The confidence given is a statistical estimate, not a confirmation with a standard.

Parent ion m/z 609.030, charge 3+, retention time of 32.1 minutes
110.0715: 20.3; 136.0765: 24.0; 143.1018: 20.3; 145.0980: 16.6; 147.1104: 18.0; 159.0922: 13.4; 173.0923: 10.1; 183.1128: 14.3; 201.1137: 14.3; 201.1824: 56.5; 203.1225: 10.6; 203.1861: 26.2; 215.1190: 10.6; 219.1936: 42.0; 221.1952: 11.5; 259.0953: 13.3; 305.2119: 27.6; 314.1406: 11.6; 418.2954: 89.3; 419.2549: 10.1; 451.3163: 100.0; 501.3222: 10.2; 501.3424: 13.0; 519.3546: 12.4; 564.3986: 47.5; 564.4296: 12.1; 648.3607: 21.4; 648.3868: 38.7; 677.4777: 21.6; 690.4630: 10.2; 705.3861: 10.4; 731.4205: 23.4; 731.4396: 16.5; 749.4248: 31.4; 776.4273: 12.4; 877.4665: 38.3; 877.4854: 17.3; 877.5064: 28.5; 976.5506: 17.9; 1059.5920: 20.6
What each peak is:
y1 451.3163
y2 564.3986
y3 677.4777
b1 418.2954
b2 519.3546
b3 648.3868
b4 749.4248
b5 877.4854
b6 976.5506
b2-18 501.3424
b4-18 731.4205
b7-18 1059.5920
internal TA-28 145.0980
internal TA 173.0923
intact tag 305.2119
Ranking:
1. [+304.2054]-LTETQVTALLK[+304.2054] (prob. 99%)
Modified residues: an iTRAQ 8-plex tag on the N-terminus and an iTRAQ 8-plex tag on K11; Formula: C68[13C]14H145N19[15N]2O24; Explained intensity: 51%; Bonds covered: 9 of 10; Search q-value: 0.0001; Neutral mass: 1824.068 Da

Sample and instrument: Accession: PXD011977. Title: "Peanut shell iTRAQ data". Origin (species): Arachis hypogaea. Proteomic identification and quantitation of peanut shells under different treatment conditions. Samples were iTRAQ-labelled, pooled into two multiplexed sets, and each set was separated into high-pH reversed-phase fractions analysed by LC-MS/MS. Sample details: run type: fraction series; material: shell; extract: high-pH reversed-phase peptide fraction; itraq channels: mixed treatment conditions. The protease here was trypsin. Instrument: TripleTOF 5600.